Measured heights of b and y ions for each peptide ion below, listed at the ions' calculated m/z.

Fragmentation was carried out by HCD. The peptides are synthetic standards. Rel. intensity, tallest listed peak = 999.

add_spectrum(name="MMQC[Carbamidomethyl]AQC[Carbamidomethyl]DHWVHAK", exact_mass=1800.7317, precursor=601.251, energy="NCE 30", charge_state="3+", peak_mz=[1411.599, 1251.569, 1180.532, 1052.473, 892.442, 835.853, 777.415, 770.333, 706.303, 640.357, 626.288, 590.769, 551.177, 526.740, 454.277, 446.725, 391.147, 389.211, 355.209, 263.088, 218.150, 147.113], y=[31, 92, 60, 141, 88, 540, 162, 480, 999, 165, 475, 105, 11, 130, 157, 9, 112, 55, 354, 250, 224, 118], ann=["y11", "y10", "y9", "y8", "y7", "y13++", "y6", "y12++", "y11++", "y5", "y10++", "y9++", "b4", "y8++", "y4", "y7++", "b3", "y6++", "y3", "b2", "y2", "y1"])

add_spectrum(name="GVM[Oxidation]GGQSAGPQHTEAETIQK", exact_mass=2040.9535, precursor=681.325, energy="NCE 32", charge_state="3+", peak_mz=[943.439, 919.473, 869.921, 841.411, 748.871, 705.355, 669.836, 641.325, 489.303, 388.255, 304.133, 275.171, 157.097, 147.113], y=[291, 383, 999, 458, 645, 381, 547, 216, 258, 235, 610, 546, 674, 417], ann=["y18++", "y8", "y17++", "y16++", "y14++", "y13++", "y12++", "y11++", "y4", "y3", "b3", "y2", "b2", "y1"])

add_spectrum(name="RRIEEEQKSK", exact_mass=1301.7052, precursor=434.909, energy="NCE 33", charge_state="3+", peak_mz=[941.480, 813.421, 684.379, 578.807, 535.291, 471.244, 407.214, 362.240, 342.693, 278.172, 234.145, 157.108, 147.113], y=[43, 62, 30, 98, 999, 289, 349, 49, 123, 137, 327, 34, 313], ann=["b7", "b6", "b5", "b9++", "b8++", "b7++", "b6++", "y3", "b5++", "b4++", "y2", "b2++", "y1"])

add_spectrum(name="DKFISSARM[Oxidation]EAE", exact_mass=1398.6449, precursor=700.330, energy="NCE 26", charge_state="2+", peak_mz=[1252.599, 1181.562, 1156.530, 1052.519, 1009.462, 905.484, 896.378, 809.346, 722.314, 651.277, 642.816, 626.803, 591.285, 578.769, 526.763, 504.282, 495.176, 391.198, 244.129, 219.098, 148.060], y=[11, 10, 517, 17, 604, 36, 999, 272, 95, 72, 246, 445, 246, 23, 23, 372, 16, 513, 481, 30, 34], ann=["b11", "b10", "y10", "b9", "y9", "b8", "y8", "y7", "y6", "y5", "y11++", "b11++", "b10++", "y10++", "b9++", "b4", "y4", "b3", "b2", "y2", "y1"])